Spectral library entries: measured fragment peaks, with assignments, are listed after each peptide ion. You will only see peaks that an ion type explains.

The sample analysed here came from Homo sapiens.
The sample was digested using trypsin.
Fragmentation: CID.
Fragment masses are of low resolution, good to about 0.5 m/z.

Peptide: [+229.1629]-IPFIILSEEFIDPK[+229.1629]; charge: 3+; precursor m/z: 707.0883
> 343.17 0.14 b1,
> 463.68 0.08 b6(2+),
> 473.25 1.00 y2,
> 474.23 0.35 y2 isotope,
> 489.29 0.07 y6(2+),
> 498.54 0.09 b7-H2O(2+),
> 507.37 0.05 b7(2+),
> 572.15 0.08 b8(2+),
> 587.15 0.04 b3,
> 588.26 0.50 y3,
> 589.22 0.20 y3 isotope,
> 636.60 0.47 b9(2+),
> 700.30 0.04 b4,
> 766.85 0.87 y11(2+) or b11(2+),
> 813.45 0.13 b5,
> 814.45 0.07 b5 isotope,
> 848.41 0.06 y5,
> 926.49 0.12 b6,
> 1013.51 0.04 b7
Posterior probability: 99%